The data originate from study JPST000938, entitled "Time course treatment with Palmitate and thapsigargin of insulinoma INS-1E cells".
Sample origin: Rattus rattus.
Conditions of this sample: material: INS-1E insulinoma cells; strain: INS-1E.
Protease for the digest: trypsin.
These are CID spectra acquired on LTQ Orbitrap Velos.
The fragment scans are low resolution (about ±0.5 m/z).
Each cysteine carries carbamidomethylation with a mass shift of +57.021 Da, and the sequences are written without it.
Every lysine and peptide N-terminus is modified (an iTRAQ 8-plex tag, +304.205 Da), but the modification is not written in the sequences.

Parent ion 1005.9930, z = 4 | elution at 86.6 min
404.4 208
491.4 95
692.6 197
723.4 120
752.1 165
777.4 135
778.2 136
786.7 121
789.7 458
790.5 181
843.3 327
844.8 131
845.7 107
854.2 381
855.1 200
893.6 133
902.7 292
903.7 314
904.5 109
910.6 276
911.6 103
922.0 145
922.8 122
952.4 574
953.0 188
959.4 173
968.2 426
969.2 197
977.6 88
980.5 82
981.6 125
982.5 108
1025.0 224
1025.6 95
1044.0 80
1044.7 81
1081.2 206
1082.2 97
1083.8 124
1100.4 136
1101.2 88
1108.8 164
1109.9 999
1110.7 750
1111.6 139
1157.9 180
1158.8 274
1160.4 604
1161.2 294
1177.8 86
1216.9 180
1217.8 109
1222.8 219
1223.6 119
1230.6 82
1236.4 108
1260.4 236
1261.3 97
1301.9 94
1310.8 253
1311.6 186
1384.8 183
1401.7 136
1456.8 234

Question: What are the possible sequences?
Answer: VSSCTAAEGSFTSLTGLLEVEPLHFTCVSTSDGTR, probability 99%

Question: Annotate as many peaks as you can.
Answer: {"404.4": "b(1)", "491.4": "b(2)", "723.4": "y(7)", "789.7": "y(14)^2+", "854.2": "y(15)^2+", "903.7": "y(16)^2+", "910.6": "b(6)", "911.6": "b(6) isotope", "952.4": "y(26)^3+", "968.2": "y(17)^2+", "981.6": "b(7)", "1025.0": "y(18)^2+", "1044.0": "b(18)^2+", "1081.2": "y(19)^2+", "1108.8": "b(19)^2+", "1109.9": "y(20)^2+", "1160.4": "y(21)^2+", "1177.8": "y(33)^3+", "1216.9": "y(22)^2+", "1222.8": "b(21)^2+", "1230.6": "y(11)", "1260.4": "y(23)^2+", "1310.8": "y(24)^2+", "1401.7": "b(11)"}

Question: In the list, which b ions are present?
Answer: b1, b2, b6, b7, b11, b18, b19 and b21.